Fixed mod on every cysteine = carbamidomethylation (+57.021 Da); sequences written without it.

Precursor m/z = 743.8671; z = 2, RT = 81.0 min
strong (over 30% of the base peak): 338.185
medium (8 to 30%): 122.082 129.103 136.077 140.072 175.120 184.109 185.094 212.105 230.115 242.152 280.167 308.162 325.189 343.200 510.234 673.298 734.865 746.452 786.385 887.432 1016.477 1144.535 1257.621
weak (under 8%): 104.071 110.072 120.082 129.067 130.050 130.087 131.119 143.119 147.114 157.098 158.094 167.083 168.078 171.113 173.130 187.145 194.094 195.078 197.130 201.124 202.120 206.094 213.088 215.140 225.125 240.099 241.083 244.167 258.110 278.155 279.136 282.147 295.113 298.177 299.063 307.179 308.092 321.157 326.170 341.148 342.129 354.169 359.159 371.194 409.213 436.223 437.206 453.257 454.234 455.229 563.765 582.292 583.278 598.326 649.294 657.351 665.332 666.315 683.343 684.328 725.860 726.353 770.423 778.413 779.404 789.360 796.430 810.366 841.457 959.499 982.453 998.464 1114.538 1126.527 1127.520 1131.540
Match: QTLQETLYGDYR, 99%
Mods: none
Chemical formula: C65H99N17O23
Precursor mass error: +6.5 ppm
Observed mass: 1485.720 Da
Order taken from the database: Q1-T2, G9-D10
Marked peaks: {"immonium Y": 136.077, "y1-17": 158.094, "y1": 175.120, "internal TL-28": 187.145, "internal TL-18": 197.130, "a2": 202.120, "b2-18": 212.105, "b2-17": 213.088, "internal TL": 215.140, "b2": 230.115, "internal QE-18": 240.099, "internal LQ": 242.152, "internal QE": 258.110, "y2-17": 321.157, "b3-18": 325.189, "b3-17": 326.170, "y2": 338.185, "internal QET-18": 341.148, "b3": 343.200, "internal QET": 359.159, "internal LQE": 371.194, "b4-17": 454.234, "y4": 510.234, "y9-18^2+": 563.765, "b5-18": 582.292, "b5-17": 583.278, "y5": 673.298, "b6-18": 683.343, "b6-17": 684.328, "prec-18^2+": 734.865, "y6": 786.385, "b7-18": 796.430, "y7": 887.432, "b8-18": 959.499, "y8-18": 998.464, "y8": 1016.477, "y9-18": 1126.527, "b10-18": 1131.540, "y9": 1144.535, "y10": 1257.621}

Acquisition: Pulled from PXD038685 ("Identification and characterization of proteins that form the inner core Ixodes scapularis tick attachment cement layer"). Species in the dataset: Ixodes scapularis and Oryctolagus cuniculus. Experimental condition: extract: urea protein extract, trypsin digest. Proteolytic enzyme: trypsin. MS/MS acquired on Q Exactive HF.